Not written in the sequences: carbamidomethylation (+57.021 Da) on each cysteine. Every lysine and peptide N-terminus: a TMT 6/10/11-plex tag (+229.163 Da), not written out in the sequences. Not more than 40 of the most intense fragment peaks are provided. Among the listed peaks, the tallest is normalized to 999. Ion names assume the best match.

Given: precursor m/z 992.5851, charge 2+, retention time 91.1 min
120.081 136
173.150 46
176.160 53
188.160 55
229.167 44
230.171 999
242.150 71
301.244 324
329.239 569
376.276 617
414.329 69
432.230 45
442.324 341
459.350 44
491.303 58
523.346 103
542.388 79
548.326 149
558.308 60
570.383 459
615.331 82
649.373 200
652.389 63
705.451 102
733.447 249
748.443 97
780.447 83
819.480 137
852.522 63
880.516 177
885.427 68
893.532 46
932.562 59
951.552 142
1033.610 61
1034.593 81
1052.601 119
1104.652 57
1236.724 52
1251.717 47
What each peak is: 376.276 = y(1) +K, 491.303 = y(2) +D, 548.326 = y(3) +G, 649.373 = y(4) +T, 748.443 = y(5) +V, 819.480 = y(6) +A, 932.562 = y(7) +I, 1033.610 = y(8) +T, 1104.652 = y(9) +A, 1251.717 = y(10) +F, 329.239 = b(1) +V, 442.324 = b(2) +I, 570.383 = b(3) +Q, 733.447 = b(4) +Y, 880.516 = b(5) +F, 951.552 = b(6) +A, 1052.601 = b(7) +T, 1236.724 = b(9) +IA, 1034.593 = b(7)-H2O, 301.244 = a(1), 414.329 = a(2), 542.388 = a(3), 705.451 = a(4), 852.522 = a(5), 242.150 = internal-IQ, 120.081 = F immonium, 230.171 = whole tag
Peptide: VIQYFATIAVTGDK
Estimated probability: 99%
Chemical formula: C87[13C]8H152N18[15N]2O25
Theoretical neutral mass: 1983.1447 Da
Precursor mass error: +5.5 ppm
Bonds covered: 13 of 13
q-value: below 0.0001
Neutral mass: 1983.156 Da

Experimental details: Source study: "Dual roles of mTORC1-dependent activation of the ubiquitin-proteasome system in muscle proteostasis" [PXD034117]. organism=Mus musculus. Experimental condition: material: skeletal muscle. enzyme=trypsin. What were the spectra measured on? Q Exactive HF.